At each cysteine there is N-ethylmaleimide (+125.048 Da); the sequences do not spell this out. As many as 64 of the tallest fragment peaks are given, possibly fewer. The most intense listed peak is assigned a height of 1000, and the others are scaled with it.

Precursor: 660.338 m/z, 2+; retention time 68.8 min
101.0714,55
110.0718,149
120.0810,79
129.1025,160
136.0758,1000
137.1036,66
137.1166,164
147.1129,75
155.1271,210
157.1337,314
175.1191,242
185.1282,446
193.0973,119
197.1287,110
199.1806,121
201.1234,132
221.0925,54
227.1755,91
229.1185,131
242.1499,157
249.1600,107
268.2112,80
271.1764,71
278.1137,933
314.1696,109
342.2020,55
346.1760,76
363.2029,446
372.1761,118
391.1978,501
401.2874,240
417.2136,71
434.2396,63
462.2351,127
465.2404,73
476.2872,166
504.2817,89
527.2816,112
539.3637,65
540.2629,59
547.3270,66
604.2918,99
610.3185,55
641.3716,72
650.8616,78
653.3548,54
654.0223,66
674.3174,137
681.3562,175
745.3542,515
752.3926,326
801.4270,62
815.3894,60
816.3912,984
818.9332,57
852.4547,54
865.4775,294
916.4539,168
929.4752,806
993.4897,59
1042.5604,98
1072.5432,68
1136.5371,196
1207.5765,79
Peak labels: y1 185.1282, y2 314.1696, y4 527.2816, y5 674.3174, y6 745.3542, y7 816.3912, y8 929.4752, y8^2 465.2404, y9 1042.5604, b3 278.1137, b4 391.1978, b5 504.2817, y5-64 610.3185, y6-64 681.3562, y7-64 752.3926, y8-64 865.4775, a4 363.2029, a5 476.2872, internal GY-28 193.0973, internal IL-28 199.1806, internal VE-28 201.1234, internal GY 221.0925, internal IL 227.1755, internal VE 229.1185, imm. Y 136.0758
Possible identities: {"GGYILAAM[Oxidation]NVER[Label:13C(6)15N(4)]": "99%"}
Molecular formula: C50[13C]6H92N12[15N]4O18S; Monoisotopic mass: 1318.6579 Da; Share of listed intensity explained: 66%; Cleavages seen: 8 of 11; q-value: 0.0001

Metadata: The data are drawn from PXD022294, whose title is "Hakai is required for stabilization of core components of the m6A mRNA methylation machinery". This one is from Drosophila melanogaster. The sample: strain: S2R+; material: cells; silac mix: Hakai knockdown (heavy) vs lacZ control knockdown (light), forward. The protease here was trypsin. Acquisition: HCD on Q Exactive Plus.